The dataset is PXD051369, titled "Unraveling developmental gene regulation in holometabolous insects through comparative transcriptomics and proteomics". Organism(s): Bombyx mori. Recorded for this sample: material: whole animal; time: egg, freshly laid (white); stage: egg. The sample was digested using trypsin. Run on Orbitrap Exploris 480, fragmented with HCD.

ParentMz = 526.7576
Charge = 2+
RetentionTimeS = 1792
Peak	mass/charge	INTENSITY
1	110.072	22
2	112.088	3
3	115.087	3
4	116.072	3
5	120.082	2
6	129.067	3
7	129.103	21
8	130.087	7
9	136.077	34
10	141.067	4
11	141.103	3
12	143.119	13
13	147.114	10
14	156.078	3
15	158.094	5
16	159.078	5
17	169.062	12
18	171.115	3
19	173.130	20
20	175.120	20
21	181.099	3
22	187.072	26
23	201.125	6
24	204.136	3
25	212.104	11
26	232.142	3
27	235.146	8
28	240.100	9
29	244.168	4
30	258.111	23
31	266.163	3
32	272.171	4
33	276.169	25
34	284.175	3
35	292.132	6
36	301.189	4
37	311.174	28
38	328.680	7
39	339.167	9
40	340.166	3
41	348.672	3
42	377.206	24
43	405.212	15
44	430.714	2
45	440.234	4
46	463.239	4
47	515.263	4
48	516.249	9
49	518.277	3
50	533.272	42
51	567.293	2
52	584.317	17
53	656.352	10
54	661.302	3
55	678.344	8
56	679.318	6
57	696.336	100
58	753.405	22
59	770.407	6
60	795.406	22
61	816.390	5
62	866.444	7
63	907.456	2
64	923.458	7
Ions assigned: y1 +R 175.120 | y2 +T 276.169 | y3 +E 405.212 | y4 +Q 533.272 | y5 +Y 696.336 | y5²⁺ 348.672 | y6 +V 795.406 | y7 +A 866.444 | y8 +G 923.458 | b2 +EG 187.072 | b3 +A 258.111 | y1-NH3 158.094 | y4-H2O 515.263 | y4-NH3 516.249 | b2-H2O 169.062 | b3-H2O 240.100 | b4-H2O 339.167 | a2 159.078 | internal-GA 129.067 | internal-AV-CO 143.119 | internal-AV 171.115 | internal-YQ 292.132 | immonium R-NH3 112.088 | immonium Y 136.077
Possible peptides:
1. EGAVYQETR [99%]
Molecular formula: C44H69N13O17
Intensity explained: 57%
Cleavages seen: 8 of 8
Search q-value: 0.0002
Species: Bombyx mori
Measured neutral mass: 1051.501 Da
Residues whose order the peaks leave open: none